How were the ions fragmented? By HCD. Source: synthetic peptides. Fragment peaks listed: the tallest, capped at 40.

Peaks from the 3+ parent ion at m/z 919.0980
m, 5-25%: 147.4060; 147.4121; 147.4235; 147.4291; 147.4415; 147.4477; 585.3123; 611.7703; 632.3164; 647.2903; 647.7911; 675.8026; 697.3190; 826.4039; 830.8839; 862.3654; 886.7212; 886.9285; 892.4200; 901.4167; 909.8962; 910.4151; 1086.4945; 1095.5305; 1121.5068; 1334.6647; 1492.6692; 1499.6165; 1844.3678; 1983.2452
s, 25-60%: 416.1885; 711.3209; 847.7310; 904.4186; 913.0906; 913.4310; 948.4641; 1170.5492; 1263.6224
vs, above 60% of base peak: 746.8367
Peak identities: 585.3123 = y7, 948.4641 = y10 +PHE, 1095.5305 = y11 +F, 1263.6224 = y13 +PA, 632.3164 = y13^2, 1334.6647 = y14 +A, 1170.5492 = y25^2, 416.1885 = b4, 611.7703 = b12^2, 647.2903 = b13^2 +A, 675.8026 = b14^2 +G, 711.3209 = b15^2 +A, 1492.6692 = b16 +A, 746.8367 = b16^2, 830.8839 = b18^2 +PA, 904.4186 = b19^2 +F, 1121.5068 = b23^2, 697.3190 = y8-NH3, 913.0906 = parent-H2O^3, 913.4310 = parent-NH3^3, 647.7911 = b13^2+i
Rank 1: RGSDGPTYGHGHAGAAPAFPHEAPGGGAR
Posterior probability: 0.90
Could also be: none
Formula: C118H171N41O37; Calculated mass: 2754.2760 Da; Precursor mass error: -1.4 ppm; Explained intensity: 67%; Bonds covered: 10 of 28; Observed mass: 2754.272 Da; Order not shown by the fragments: R1-D4, G5-H12, P17-A18, P20-E22, P24-R29